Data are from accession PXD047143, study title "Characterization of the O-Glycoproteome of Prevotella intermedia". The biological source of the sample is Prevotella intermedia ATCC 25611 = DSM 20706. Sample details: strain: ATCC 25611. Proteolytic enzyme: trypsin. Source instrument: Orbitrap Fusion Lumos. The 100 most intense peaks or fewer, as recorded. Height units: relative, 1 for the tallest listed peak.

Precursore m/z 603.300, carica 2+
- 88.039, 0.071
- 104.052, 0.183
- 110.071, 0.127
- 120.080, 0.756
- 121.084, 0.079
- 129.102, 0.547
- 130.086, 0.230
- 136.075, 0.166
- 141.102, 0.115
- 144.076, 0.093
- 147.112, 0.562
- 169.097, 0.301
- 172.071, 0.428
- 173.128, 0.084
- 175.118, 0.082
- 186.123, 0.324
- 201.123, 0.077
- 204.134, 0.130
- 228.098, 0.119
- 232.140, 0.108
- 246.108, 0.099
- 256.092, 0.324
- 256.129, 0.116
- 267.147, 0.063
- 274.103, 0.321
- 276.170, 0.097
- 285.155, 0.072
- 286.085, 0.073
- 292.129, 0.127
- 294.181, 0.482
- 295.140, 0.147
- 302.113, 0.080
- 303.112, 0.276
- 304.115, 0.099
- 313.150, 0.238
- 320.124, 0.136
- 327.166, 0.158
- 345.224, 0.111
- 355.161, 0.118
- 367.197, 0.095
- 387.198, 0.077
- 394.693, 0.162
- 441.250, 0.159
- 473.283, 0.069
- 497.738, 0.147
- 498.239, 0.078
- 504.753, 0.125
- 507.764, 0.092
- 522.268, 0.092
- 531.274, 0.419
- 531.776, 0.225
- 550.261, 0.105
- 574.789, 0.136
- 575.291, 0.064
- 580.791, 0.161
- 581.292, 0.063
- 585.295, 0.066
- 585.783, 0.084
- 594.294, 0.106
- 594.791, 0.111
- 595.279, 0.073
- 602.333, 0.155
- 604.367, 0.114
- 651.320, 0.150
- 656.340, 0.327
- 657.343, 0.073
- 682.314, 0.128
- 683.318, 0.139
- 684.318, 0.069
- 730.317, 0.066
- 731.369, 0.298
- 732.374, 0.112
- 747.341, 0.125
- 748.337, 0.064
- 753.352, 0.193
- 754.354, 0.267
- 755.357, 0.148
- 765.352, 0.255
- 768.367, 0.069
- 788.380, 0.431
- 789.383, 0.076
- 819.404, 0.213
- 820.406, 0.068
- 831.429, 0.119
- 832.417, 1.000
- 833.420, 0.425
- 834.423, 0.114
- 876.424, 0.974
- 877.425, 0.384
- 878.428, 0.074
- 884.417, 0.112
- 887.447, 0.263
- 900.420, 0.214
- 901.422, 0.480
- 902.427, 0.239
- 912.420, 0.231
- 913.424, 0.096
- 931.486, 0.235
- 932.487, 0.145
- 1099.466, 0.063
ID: GSK[Carbamidomethyl]GYGSAFFK
Match confidence: 90%
Next best: none found
Modifications: carbamidomethylation on K3; Formula: C56H80N14O16; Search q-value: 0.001; Precursor neutral mass: 1204.585 Da; Order taken from the database: G6-A8
Matched peaks:
147.112 y1
294.181 y2
441.250 y3
656.340 y6
819.404 y7
876.424 y8
531.274 y9^2
574.789 y10^2
387.198 b4
550.261 b5
765.352 b8
912.420 b9
129.102 y1-18
130.086 y1-17
276.170 y2-18
522.268 y9-18^2
313.150 b3-17
295.140 b6-18^2
747.341 b8-18
594.294 parent-18^2
594.791 parent-17^2
120.080 immonium F
136.075 immonium Y
121.084 immonium F 13C
531.776 y9^2 13C
575.291 y10^2 13C
657.343 y6 13C
820.406 y7 13C
877.425 y8 13C
878.428 y8 13C2
913.424 b9 13C